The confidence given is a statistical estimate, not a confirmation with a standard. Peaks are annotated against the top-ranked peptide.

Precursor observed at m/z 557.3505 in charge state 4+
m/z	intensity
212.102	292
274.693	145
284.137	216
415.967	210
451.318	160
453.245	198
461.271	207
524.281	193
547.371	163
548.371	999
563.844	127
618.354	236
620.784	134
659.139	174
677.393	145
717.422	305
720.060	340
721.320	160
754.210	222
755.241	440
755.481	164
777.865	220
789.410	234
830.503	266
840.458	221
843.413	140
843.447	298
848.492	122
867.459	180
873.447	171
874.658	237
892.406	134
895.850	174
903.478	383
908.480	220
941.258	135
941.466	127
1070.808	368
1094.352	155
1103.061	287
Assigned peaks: 548.371 y2, 717.422 b5, 830.503 b6, 618.354 b4, 453.245 int PNIQ, 524.281 int PNIQA, 755.481 y11++, 451.318 y1, 274.693 y2++
Proposed sequence: (tmtpro)-AQGGVLPNIQAVLLPK(tmtpro) [moderate, 80%]; else another sequence or form [very low, 20%]
Neutral mass: 2225.373 Da

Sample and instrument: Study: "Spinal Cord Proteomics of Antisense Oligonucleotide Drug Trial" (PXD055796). The sample analysed here came from Homo sapiens. Experimental condition: run type: fraction series; material: spinal cord tissue; extract: high-pH reversed-phase peptide fraction; fraction: 43. For digestion, trypsin was used. The peptide ions were fragmented by HCD; the mass spectrometer was Orbitrap Astral.